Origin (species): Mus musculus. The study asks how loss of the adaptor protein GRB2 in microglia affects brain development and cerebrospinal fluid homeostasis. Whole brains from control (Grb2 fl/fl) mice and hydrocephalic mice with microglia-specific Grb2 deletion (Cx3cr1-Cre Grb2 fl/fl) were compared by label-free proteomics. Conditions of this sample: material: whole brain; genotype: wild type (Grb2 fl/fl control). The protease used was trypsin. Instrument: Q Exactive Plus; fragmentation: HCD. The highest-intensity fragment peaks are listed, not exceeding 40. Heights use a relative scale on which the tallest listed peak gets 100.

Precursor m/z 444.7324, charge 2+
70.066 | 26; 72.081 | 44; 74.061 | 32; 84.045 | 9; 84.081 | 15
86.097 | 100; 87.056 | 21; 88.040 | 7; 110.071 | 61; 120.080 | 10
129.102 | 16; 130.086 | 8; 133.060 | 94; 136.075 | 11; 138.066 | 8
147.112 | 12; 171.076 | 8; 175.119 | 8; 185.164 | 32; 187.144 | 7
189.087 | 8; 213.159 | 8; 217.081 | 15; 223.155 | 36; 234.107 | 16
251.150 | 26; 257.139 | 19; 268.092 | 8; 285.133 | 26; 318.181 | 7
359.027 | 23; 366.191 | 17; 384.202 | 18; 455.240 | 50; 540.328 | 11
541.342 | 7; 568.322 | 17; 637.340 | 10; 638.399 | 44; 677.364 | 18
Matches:
- HFVALSTN (prob. 99%)
PTMs: none; Bond coverage: 6 of 7; Peptide ends: one end was not made by the enzyme
Peaks accounted for: y1 (133.060), y2 (234.107), b2 (285.133), b3 (384.202), b4 (455.240), b5 (568.322), y2-NH3 (217.081), b3-H2O (366.191), b6-H2O (637.340), a2 (257.139), a5 (540.328), internal ST-H2O (171.076), internal ST (189.087), internal FVA (318.181), V immonium (72.081), T immonium (74.061), L/I immonium (86.097), N immonium (87.056), H immonium (110.071), F immonium (120.080)